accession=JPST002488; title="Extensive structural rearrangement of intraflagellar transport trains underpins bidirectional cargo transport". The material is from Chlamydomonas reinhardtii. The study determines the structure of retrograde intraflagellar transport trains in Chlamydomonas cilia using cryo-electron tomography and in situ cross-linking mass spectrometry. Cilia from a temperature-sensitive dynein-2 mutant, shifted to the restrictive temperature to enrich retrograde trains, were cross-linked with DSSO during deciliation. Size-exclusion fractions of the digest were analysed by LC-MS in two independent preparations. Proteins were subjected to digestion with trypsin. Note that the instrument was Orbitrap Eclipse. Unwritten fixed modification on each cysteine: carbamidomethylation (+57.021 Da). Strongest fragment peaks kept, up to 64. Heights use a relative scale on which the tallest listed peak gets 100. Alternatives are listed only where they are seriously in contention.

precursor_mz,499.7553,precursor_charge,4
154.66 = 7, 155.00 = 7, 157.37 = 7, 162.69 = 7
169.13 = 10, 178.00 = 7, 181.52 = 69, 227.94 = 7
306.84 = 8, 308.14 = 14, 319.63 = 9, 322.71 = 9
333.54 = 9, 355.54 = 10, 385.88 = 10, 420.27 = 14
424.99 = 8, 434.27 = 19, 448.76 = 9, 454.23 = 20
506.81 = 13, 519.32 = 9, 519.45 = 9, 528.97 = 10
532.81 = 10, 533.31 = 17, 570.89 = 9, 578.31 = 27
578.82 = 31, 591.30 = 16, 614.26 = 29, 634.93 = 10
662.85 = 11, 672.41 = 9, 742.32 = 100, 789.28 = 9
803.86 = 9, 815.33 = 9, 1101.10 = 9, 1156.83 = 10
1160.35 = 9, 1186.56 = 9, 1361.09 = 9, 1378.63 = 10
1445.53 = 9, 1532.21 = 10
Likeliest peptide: VKKTDVPVQCVGACGYSK [highly likely]
Modified residues: only the fixed ones | Mass error: +0.2 ppm | Backbone bonds with an ion: 5 of 17 | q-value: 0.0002 | Species: Chlamydomonas reinhardtii | Residues the ladder does not order: V1-V8, Q9-C10, G12-A13, G15-K18
Explained peaks:
* 742.32 = y7
* 578.82 = b10++ 13C
* 614.26 = y5
* 578.31 = b10++
* 454.23 = y4
* 434.27 = b8++
* 385.88 = b10+++